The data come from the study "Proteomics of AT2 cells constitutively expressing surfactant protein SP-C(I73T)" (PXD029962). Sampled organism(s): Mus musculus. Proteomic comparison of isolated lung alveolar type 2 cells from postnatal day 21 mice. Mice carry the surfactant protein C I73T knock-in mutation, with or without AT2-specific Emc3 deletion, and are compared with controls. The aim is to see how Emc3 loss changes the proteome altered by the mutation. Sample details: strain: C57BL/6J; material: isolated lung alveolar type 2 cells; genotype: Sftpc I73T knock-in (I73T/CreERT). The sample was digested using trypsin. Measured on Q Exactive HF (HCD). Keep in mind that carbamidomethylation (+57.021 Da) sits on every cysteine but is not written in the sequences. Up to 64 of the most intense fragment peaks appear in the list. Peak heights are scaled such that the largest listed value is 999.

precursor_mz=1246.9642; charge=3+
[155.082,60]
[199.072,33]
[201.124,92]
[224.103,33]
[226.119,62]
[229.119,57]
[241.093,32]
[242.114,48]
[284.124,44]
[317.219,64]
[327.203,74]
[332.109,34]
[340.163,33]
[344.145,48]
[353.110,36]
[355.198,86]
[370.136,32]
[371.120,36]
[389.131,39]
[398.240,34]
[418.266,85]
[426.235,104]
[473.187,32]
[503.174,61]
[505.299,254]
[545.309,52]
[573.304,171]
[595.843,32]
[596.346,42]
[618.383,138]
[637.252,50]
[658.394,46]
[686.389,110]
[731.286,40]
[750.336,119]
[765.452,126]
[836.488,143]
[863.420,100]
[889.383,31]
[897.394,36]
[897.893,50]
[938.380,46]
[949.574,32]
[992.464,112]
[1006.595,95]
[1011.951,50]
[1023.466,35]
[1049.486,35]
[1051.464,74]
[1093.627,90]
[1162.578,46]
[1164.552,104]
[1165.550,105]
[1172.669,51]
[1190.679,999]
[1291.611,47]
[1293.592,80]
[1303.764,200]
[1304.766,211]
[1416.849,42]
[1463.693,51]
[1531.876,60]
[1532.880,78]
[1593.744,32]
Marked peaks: 317.219: y3; 418.266: y4; 505.299: y5; 618.383: y6; 765.452: y7; 836.488: y8; 949.574: y9; 1006.595: y10; 1093.627: y11; 1190.679: y12; 595.843: y12++; 1303.764: y13; 1416.849: y14; 1531.876: y15; 938.380: b8; 1051.464: b9; 1164.552: b10; 1293.592: b11; 1463.693: b13; 201.124: y4-NH3++; 1172.669: y12-H2O; 155.082: b2-H2O; 284.124: b3-H2O; 1023.466: a9; 224.103: internal-PSG-H2O; 226.119: internal-PQ; 229.119: internal-DI; 242.114: internal-PSG; 332.109: internal-SED; 340.163: internal-PQN; 344.145: internal-DID; 355.198: internal-LPSG; 389.131: internal-GSED; 426.235: internal-PSGLA; 473.187: internal-EDID; 573.304: internal-PSGLAF; 637.252: internal-PQNCH; 750.336: internal-PQNCHL; 596.346: y12++ isotope; 1165.550: b10 isotope; 1304.766: y13 isotope; 1532.880: y15 isotope
Assignment: ATEPQNCHLIEGLENGSEDIDILPSGLAFISTGLK
Est. probability: 99%
Molecular formula: C162H260N42O57S
Theoretical neutral mass: 3737.8458 Da
Precursor mass error: +6.7 ppm
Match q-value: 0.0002
Source protein: Serum paraoxonase/lactonase 3 (Pon3, Q62087)
Position in protein: 36-70
Species: Mus musculus
Measured neutral mass: 3737.871 Da